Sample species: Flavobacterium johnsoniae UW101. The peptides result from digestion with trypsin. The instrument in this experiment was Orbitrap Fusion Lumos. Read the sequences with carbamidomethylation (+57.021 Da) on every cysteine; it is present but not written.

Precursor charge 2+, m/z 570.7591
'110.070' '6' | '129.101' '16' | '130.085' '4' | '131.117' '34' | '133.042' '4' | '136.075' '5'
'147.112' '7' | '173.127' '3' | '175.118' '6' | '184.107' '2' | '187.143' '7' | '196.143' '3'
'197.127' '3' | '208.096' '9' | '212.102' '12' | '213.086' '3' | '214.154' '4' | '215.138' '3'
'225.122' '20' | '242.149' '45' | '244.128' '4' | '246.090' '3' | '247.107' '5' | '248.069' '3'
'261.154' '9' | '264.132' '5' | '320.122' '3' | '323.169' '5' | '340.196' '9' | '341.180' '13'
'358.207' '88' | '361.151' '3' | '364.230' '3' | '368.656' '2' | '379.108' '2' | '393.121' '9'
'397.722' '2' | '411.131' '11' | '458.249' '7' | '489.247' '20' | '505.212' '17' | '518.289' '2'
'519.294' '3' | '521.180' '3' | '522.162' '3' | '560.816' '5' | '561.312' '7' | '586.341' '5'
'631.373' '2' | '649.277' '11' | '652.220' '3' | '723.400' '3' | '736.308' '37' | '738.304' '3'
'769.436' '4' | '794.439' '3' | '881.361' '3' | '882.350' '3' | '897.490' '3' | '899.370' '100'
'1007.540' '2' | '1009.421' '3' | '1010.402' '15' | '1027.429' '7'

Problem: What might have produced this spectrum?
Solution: IQYSCMPNK
Estimated confidence: 99%

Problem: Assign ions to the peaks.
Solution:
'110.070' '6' ? | '129.101' '16' y1-H2O | '130.085' '4' y1-NH3 | '131.117' '34' ? | '133.042' '4' imm(C(cam)) | '136.075' '5' imm(Y)
'147.112' '7' y1 | '173.127' '3' ? | '175.118' '6' ? | '184.107' '2' int PN-CO | '187.143' '7' ? | '196.143' '3' ?
'197.127' '3' ? | '208.096' '9' ? | '212.102' '12' int PN | '213.086' '3' ? | '214.154' '4' a2 | '215.138' '3' ?
'225.122' '20' b2-NH3 | '242.149' '45' b2 | '244.128' '4' y2-NH3 | '246.090' '3' ? | '247.107' '5' ? | '248.069' '3' int SC
'261.154' '9' y2 | '264.132' '5' ? | '320.122' '3' ? | '323.169' '5' ? | '340.196' '9' y3-H2O | '341.180' '13' y3-NH3
'358.207' '88' y3 | '361.151' '3' ? | '364.230' '3' ? | '368.656' '2' y6²⁺ | '379.108' '2' int SCM | '393.121' '9' int YSC-H2O
'397.722' '2' ? | '411.131' '11' int YSC | '458.249' '7' ? | '489.247' '20' y4 | '505.212' '17' y8-H2O²⁺ | '518.289' '2' ?
'519.294' '3' ? | '521.180' '3' ? | '522.162' '3' ? | '560.816' '5' ? | '561.312' '7' ? | '586.341' '5' ?
'631.373' '2' ? | '649.277' '11' y5 | '652.220' '3' ? | '723.400' '3' ? | '736.308' '37' y6 | '738.304' '3' ?
'769.436' '4' ? | '794.439' '3' ? | '881.361' '3' y7-H2O | '882.350' '3' y7-NH3 | '897.490' '3' ? | '899.370' '100' y7
'1007.540' '2' ? | '1009.421' '3' y8-H2O | '1010.402' '15' y8-NH3 | '1027.429' '7' y8

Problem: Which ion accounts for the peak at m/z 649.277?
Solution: Peak m/z 649.277 -> y5: the last 5 residues (CMPNK), charge 1+.

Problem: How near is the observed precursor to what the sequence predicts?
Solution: The theoretical value, m/z 570.7625, yields a relative error of -5.9 ppm.

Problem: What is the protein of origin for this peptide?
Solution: Aminomethyltransferase (gcvT, A5FBH2), residues 88 to 96.

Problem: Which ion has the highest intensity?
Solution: Peak at m/z 899.370, assigned y7: the last 7 residues (YSCMPNK), charge 1+.